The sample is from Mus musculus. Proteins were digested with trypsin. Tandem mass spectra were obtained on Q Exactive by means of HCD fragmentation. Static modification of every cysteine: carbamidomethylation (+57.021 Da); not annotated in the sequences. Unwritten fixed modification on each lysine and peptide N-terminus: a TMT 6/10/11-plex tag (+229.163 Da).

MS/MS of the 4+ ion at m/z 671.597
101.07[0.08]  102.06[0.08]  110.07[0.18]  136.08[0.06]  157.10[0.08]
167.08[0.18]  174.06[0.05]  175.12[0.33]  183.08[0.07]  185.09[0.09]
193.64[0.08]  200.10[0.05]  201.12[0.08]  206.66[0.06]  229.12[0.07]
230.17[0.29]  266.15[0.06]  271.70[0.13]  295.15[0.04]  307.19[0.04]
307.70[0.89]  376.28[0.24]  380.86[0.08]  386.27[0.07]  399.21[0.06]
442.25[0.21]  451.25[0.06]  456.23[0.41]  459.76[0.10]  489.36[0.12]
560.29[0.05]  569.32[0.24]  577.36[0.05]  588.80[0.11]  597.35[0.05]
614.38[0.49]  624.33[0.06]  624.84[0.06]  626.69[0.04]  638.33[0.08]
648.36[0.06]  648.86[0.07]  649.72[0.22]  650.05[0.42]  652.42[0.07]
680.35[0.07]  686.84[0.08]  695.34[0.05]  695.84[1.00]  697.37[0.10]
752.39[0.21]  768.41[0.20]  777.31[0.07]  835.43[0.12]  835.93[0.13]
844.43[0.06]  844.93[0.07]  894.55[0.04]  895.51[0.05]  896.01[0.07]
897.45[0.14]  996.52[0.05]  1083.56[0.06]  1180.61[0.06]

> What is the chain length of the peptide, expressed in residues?
Its length is 22 residues.

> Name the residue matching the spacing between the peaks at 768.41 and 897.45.
The observed gap, 129.04, agrees with the residue mass of glutamate (E), 129.04.

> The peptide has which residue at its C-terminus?
Arginine, symbol R.

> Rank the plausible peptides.
  RIDSAEW[Dioxidation]GVDLPSVEAQLGSHR - 0.90

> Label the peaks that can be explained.
175.12	y1
399.21	y3
456.23	y4
569.32	y5
697.37	y6
768.41	y7
897.45	y8
996.52	y9
1083.56	y10
1180.61	y11
386.27	b1
193.64	b1++
614.38	b3
307.70	b3++
451.25	b6++
560.29	b7++
588.80	b8++
638.33	b9++
695.84	b10++
752.39	b11++
844.43	b13++
295.15	y2-NH3
680.35	y6-NH3
597.35	b3-NH3
442.25	b6-H2O++
686.84	b10-H2O++
835.43	b13-H2O++
157.10	int. GV
167.08	int. PS-H2O
185.09	int. PS
200.10	int. AQ
201.12	int. ID-CO
229.12	int. ID
101.07	imm Q
102.06	imm E
110.07	imm H
230.17	cleaved tag
835.93	b13-H2O++ iso1
844.93	b13++ iso1

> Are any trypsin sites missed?
Yes; the enzyme missed 1, after R1.

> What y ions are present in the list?
y1, y3, y4, y5, y6, y7, y8, y9, y10 and y11.

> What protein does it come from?
Plectin (Plec, Q9QXS1), residues 683 to 704.

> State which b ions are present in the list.
b1, b3, b6, b7, b8, b9, b10, b11 and b13.